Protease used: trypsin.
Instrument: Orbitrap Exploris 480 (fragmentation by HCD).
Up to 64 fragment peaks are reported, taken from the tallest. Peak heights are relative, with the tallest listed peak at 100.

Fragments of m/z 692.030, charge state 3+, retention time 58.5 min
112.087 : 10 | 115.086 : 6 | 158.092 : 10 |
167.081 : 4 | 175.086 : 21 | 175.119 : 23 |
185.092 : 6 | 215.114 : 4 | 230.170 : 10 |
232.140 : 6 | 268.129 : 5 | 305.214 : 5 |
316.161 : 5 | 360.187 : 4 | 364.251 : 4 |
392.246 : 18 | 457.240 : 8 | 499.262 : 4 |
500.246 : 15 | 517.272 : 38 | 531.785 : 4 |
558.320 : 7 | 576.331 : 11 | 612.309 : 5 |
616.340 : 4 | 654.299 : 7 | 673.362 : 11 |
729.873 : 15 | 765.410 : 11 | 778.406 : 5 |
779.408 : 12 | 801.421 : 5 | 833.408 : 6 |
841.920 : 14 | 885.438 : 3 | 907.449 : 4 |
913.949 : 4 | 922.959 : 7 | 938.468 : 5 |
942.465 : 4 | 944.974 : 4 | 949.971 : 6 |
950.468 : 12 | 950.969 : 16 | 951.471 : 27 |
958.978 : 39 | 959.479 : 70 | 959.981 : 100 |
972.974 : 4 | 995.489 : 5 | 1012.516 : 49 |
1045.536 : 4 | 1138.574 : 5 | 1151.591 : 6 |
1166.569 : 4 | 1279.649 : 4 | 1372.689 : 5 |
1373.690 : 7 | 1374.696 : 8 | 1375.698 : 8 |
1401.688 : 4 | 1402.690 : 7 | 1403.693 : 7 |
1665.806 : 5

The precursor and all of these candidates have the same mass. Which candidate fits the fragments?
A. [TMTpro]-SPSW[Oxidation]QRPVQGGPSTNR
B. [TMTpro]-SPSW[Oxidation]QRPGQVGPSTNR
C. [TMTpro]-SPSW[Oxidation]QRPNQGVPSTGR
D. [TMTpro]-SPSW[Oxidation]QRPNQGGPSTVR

C
How many b and y ions does each candidate match? 9 for A, 9 for B, 14 for C and 12 for D.

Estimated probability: 90%
Peak annotations:
1012.52  y10
517.27  y5
175.12  y1
392.25  b1
500.25  y5-NH3
729.87  b10^2
841.92  y15^2
779.41  b11^2
576.33  b3
673.36  y7
158.09  y1-NH3
112.09  immonium R-NH3
558.32  b3-H2O
232.14  y2
833.41  y15-NH3^2
1151.59  y11-NH3
185.09  int PS
1665.81  y15-NH3
316.16  y3-NH3
778.41  b4
305.21  tag ion
801.42  y8
995.49  y10-NH3
1279.65  y12-NH3
531.79  b6^2
215.11  y2-NH3
364.25  a1
616.34  y6
167.08  int PS-H2O
1045.54  b6-NH3
499.26  y5-H2O